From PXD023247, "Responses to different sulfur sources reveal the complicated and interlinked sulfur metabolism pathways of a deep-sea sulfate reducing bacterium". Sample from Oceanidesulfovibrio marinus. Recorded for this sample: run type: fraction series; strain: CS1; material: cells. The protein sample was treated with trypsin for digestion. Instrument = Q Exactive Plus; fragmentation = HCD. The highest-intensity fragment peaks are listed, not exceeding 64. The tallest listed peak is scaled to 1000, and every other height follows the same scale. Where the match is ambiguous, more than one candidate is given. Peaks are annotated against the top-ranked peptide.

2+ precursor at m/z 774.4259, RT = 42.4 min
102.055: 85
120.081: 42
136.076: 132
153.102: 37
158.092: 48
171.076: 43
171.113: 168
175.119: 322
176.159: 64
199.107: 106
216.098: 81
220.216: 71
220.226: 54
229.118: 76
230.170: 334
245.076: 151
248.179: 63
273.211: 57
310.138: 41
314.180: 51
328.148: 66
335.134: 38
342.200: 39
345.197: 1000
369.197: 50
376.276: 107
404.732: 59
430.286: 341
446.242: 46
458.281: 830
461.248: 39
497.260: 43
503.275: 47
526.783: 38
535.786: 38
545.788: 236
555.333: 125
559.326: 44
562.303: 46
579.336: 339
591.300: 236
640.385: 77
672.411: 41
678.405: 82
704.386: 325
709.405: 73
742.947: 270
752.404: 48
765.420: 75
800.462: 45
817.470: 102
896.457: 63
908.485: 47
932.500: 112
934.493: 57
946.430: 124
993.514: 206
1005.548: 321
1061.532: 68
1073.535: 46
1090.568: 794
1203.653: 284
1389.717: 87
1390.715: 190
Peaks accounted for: 175.119 = y1 +R | 896.457 = y8 | 993.514 = y9 +P | 497.260 = y9²⁺ | 1090.568 = y10 +P | 545.788 = y10²⁺ | 1203.653 = y11 +L | 345.197 = b1 +[TMT6plex]-D | 458.281 = b2 +L | 555.333 = b3 +P | 709.405 = b5 +PG | 158.092 = y1-NH3 | 314.180 = y3-NH3 | 461.248 = y4-NH3 | 562.303 = y5-NH3 | 1073.535 = y10-NH3 | 430.286 = a2 | 765.420 = precursor-H2O²⁺ | 120.081 = immonium F | 136.076 = immonium Y | 230.170 = whole tag
Matches:
1. [TMT6plex]-DLPPGPYTFGVR [very strong, 99%]
Matched intensity: 55% | Bond coverage: 6 of 11 | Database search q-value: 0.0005 | From protein: ABC transporter (DQK91_16805, A0A6P1ZCE5) | Protein positions: 265-276 | Measured neutral mass: 1546.837 Da